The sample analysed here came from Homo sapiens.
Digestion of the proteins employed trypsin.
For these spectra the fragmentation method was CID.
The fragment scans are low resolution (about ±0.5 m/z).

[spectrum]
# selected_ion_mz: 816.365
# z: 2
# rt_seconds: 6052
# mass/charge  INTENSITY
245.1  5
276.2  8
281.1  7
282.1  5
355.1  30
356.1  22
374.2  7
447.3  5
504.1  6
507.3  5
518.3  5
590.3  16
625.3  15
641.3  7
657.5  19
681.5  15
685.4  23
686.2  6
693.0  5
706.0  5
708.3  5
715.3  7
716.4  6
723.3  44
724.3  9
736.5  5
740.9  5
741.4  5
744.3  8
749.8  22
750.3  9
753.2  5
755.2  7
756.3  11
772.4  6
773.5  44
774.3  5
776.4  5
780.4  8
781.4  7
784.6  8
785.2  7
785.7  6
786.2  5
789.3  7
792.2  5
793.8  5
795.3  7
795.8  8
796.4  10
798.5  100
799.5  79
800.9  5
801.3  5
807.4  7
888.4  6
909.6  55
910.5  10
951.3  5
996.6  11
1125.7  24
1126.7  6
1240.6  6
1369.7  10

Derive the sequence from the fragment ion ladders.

Precursor m/z 816.365, charge 2+, neutral mass 1630.715 Da.

From a start of one proton (1.007), the b ions read from the N-terminal end:
b2 447.3: +446.3 = perhaps A + A, after taking off the terminal +304.21
b3 518.3: +71.0 = A
b4 681.5: +163.2 = Y
b5 796.4: +114.9 = D
b6 909.6: +113.2 = L/I
b7 996.6: +87.0 = S
b8 1125.7: +129.1 = E
b9 1240.6: +114.9 = D
b10 1369.7: +129.1 = E
What is left from the last b ion to MH+ less water: 244.0 = a gap, perhaps D + E, or F + P, or L/I + M, or M(+15.99) + P

From these steps alone: {446.3}AYDLSEDE{244.0}. L = Leu or Ile.

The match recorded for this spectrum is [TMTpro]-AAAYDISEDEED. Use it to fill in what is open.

Gap 446.3 -> [TMTpro]-AA (446.281)
Gap 244.0 -> ED (244.070)
Peptide mass: 1630.717 Da (calculated).

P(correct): 99%
Fragment matches:
245.1	y2-18
374.2	y3-18
447.3	b2
507.3	y4
518.3	b3
681.5	b4
723.3	y6
724.3	y6 iso1
796.4	b5
807.4	p-18^2+
909.6	b6
910.5	b6 iso1
996.6	b7
1125.7	b8
1126.7	b8 iso1
1240.6	b9
1369.7	b10